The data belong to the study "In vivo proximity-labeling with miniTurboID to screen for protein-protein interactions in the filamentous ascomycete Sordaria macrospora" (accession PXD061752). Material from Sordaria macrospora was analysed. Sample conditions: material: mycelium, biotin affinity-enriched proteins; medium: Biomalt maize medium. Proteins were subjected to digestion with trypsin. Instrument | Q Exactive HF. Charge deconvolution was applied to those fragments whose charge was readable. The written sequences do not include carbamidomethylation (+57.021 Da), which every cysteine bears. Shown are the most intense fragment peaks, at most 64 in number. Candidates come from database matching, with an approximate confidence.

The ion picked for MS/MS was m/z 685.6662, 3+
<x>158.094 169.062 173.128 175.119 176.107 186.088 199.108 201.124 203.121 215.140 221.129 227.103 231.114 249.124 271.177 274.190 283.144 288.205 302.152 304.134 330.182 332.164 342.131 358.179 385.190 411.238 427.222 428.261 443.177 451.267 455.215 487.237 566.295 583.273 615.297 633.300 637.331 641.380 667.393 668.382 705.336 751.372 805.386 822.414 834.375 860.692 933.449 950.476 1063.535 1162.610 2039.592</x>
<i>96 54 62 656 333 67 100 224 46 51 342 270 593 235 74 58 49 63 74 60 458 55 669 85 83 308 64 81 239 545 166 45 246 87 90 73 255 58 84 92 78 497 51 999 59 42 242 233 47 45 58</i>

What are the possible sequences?
FTVMATPEDLQANADYIR
How sure: 99%

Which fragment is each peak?
| m/z | ion |
|---|---|
| 158.094 | y1-NH3 |
| 173.128 | TV-CO internal |
| 175.119 | y1 |
| 186.088 | AN internal |
| 199.108 | TP internal |
| 201.124 | TV internal |
| 221.129 | a2 |
| 227.103 | PE internal |
| 231.114 | b2-H2O |
| 249.124 | b2 |
| 271.177 | y2-NH3 |
| 288.205 | y2 |
| 302.152 | VMA internal |
| 304.134 | MAT internal |
| 330.182 | b3-H2O |
| 332.164 | TVM internal |
| 342.131 | PED internal |
| 443.177 | TPED internal |
| 451.267 | y3 |
| 455.215 | PEDL internal |
| 566.295 | y4 |
| 583.273 | PEDLQ internal |
| 633.300 | b6-H2O |
| 637.331 | y5 |
| 751.372 | y6 |
| 805.386 | y7-NH3 |
| 822.414 | y7 |
| 933.449 | y8-NH3 |
| 950.476 | y8 |

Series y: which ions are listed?
y1, y2, y3, y4, y5, y6, y7 and y8.

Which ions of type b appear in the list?
b2.

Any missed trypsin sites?
No.